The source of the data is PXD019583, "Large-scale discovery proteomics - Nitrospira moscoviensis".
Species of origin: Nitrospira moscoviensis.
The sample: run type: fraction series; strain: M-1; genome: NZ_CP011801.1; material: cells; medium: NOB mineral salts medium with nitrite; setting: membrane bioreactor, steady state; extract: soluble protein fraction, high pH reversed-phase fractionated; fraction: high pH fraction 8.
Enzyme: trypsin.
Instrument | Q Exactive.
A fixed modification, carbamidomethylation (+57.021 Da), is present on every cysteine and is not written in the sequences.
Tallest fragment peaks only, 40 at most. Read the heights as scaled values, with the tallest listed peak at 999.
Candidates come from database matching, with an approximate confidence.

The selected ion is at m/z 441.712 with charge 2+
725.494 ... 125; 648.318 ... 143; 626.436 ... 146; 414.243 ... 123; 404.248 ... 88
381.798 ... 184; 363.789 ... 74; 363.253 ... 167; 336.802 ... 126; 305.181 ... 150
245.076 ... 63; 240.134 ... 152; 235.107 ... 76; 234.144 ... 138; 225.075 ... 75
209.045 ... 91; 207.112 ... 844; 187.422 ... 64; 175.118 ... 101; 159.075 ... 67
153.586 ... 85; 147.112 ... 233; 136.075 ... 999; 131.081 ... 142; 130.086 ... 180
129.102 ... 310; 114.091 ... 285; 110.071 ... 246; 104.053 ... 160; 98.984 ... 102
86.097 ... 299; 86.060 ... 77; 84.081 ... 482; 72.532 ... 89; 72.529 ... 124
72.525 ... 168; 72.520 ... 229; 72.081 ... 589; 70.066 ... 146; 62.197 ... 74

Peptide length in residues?
8 amino acid residues.

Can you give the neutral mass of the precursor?
Evaluating 2 × (m/z − 1.00728) gives 881.409 Da.

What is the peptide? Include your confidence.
{"AYEDVASK": "very strong"}

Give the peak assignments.
147.112 -> y1; 234.144 -> y2; 305.181 -> y3; 404.248 -> y4; 648.318 -> y6; 235.107 -> b2; 129.102 -> y1-H2O; 130.086 -> y1-NH3; 207.112 -> a2; 131.081 -> int(AS-CO); 159.075 -> int(AS); 245.076 -> int(ED); 72.081 -> imm(V); 84.081 -> imm(K-NH3); 136.075 -> imm(Y)

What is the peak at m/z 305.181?
The signal at m/z 305.181 corresponds to y3, namely the last 3 residues (ASK), charge 1+.